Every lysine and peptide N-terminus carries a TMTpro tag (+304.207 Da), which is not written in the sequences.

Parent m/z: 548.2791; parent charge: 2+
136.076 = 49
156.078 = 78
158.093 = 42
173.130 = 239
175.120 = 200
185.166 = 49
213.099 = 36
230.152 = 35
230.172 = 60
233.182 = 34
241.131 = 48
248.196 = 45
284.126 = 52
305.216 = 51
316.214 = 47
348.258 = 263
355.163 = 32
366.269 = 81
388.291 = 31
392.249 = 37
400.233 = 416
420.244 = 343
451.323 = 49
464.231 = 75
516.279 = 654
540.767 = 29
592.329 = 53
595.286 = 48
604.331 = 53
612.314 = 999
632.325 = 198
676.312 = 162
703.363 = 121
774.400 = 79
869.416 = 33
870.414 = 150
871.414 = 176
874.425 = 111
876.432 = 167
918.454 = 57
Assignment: DPDAAM(+15.99)R
Estimated confidence: 98%
Monoisotopic mass: 1094.5351 Da
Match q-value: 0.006
Source protein: SLIT-ROBO Rho GTPase-activating protein 3 (Srgap3, Q812A2)
Position in protein: 1020-1026
Observed mass: 1094.544 Da
Order not shown by the fragments: P2-D3
Identified fragments:
* 158.093 = y1-NH3
* 175.120 = y1
* 284.126 = int. PDA
* 305.216 = intact tag
* 355.163 = int. PDAA
* 392.249 = a1
* 400.233 = y4-CH4SO
* 420.244 = b1
* 464.231 = y4
* 516.279 = parent-CH4SO(2+)
* 604.331 = a3
* 612.314 = y6-CH4SO
* 632.325 = b3
* 676.312 = y6
* 703.363 = b4
* 774.400 = b5

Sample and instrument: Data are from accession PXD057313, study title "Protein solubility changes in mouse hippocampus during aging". The sample material stems from Mus musculus. Protease used: trypsin. Precursors were fragmented using HCD; instrument: Orbitrap Exploris 480.